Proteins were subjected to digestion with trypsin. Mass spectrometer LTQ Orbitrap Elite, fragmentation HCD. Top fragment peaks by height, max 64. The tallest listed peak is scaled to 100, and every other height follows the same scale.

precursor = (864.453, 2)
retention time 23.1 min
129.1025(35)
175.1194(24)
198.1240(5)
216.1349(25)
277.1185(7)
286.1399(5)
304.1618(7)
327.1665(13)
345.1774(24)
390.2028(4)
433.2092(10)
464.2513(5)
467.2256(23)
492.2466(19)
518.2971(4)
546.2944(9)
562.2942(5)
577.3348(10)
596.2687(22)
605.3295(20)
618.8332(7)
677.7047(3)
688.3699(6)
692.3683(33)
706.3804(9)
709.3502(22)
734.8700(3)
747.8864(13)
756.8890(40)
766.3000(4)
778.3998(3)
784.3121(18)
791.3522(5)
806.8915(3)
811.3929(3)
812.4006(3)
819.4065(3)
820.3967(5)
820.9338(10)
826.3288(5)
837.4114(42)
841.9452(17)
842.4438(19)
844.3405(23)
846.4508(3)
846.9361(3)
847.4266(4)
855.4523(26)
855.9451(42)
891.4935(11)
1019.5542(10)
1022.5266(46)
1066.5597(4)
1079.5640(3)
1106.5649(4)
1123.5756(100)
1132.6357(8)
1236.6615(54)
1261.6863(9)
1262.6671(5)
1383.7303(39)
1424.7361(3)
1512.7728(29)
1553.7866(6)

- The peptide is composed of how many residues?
  13 residues long.

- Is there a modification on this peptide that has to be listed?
  Yes, the peptide carries carbamidomethylation on K7.

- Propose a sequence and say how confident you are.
  SKEFLTK[Carbamidomethyl]QIEYER
Reliability: 90%

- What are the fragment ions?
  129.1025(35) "?"
175.1194(24) "y1"
198.1240(5) "b2-H2O"
216.1349(25) "b2"
277.1185(7) "internal-EF"
286.1399(5) "?"
304.1618(7) "y2"
327.1665(13) "b3-H2O"
345.1774(24) "b3"
390.2028(4) "internal-EFL"
433.2092(10) "?"
464.2513(5) "a4"
467.2256(23) "y3"
492.2466(19) "b4"
518.2971(4) "internal-KEFL"
546.2944(9) "?"
562.2942(5) "y8^2"
577.3348(10) "a5"
596.2687(22) "y4"
605.3295(20) "b5"
618.8332(7) "y9^2"
677.7047(3) "?"
688.3699(6) "b6-H2O"
692.3683(33) "y10^2"
706.3804(9) "b6"
709.3502(22) "y5"
734.8700(3) "?"
747.8864(13) "y11-H2O^2"
756.8890(40) "y11^2"
766.3000(4) "?"
778.3998(3) "?"
784.3121(18) "?"
791.3522(5) "?"
806.8915(3) "?"
811.3929(3) "?"
812.4006(3) "?"
819.4065(3) "y6-H2O"
820.3967(5) "?"
820.9338(10) "y12^2"
826.3288(5) "?"
837.4114(42) "y6"
841.9452(17) "?"
842.4438(19) "?"
844.3405(23) "?"
846.4508(3) "?"
846.9361(3) "?"
847.4266(4) "?"
855.4523(26) "p-H2O^2"
855.9451(42) "p-NH3^2"
891.4935(11) "b7"
1019.5542(10) "b8"
1022.5266(46) "y7"
1066.5597(4) "?"
1079.5640(3) "?"
1106.5649(4) "?"
1123.5756(100) "y8"
1132.6357(8) "b9"
1236.6615(54) "y9"
1261.6863(9) "b10"
1262.6671(5) "?"
1383.7303(39) "y10"
1424.7361(3) "b11"
1512.7728(29) "y11"
1553.7866(6) "b12"

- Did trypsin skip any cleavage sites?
  The sequence shows 1: after K2.

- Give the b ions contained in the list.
  b2, b3, b4, b5, b6, b7, b8, b9, b10, b11 and b12.

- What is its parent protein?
  Cyclic GMP-AMP synthase (CGAS, Q8N884), residues 500 to 512.

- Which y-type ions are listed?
  y1, y2, y3, y4, y5, y6, y7, y8, y9, y10, y11 and y12.